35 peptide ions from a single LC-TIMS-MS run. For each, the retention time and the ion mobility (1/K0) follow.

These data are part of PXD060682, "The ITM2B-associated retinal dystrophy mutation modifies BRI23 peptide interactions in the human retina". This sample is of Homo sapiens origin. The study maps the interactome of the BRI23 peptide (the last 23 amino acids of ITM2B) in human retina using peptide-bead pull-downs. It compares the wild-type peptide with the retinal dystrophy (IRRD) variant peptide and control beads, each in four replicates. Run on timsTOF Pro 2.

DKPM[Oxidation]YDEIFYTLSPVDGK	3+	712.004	40.1	0.951
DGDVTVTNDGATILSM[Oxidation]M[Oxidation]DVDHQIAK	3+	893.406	40.4	1.078
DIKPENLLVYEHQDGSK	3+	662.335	27.2	0.926
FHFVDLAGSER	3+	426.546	27.2	0.765
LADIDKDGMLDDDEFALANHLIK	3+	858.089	37.3	1.089
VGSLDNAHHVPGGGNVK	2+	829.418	9.2	1.056
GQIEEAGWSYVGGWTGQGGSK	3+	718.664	34.0	0.983
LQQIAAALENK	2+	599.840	22.7	0.928
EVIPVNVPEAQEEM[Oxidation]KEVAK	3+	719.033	32.6	1.002
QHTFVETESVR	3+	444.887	12.1	0.771
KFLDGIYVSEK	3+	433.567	24.7	0.757
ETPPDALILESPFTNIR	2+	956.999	41.7	1.189
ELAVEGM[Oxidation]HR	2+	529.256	13.0	0.866
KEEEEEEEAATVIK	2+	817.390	14.5	1.067
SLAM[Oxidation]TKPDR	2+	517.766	8.4	0.847
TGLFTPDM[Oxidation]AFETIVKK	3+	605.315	39.2	0.872
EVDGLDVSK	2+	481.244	13.7	0.819
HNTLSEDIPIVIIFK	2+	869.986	41.9	1.126
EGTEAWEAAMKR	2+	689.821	20.1	0.993
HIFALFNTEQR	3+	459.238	30.4	0.787
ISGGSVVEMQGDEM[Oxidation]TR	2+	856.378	20.8	1.048
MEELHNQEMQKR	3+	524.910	7.6	0.794
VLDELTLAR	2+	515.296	26.7	0.846
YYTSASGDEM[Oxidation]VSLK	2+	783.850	22.2	1.040
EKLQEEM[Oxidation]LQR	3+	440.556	15.1	0.755
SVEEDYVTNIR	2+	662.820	20.8	0.956
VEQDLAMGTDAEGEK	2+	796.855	14.6	1.060
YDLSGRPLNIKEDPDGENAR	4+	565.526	20.0	0.872
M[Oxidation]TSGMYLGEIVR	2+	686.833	30.7	0.980
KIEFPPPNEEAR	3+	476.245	17.5	0.809
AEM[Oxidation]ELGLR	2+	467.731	21.4	0.820
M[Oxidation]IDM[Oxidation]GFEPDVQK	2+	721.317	29.8	1.000
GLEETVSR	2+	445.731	10.1	0.771
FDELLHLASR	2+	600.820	28.8	0.966
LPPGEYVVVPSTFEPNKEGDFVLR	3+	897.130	37.3	1.012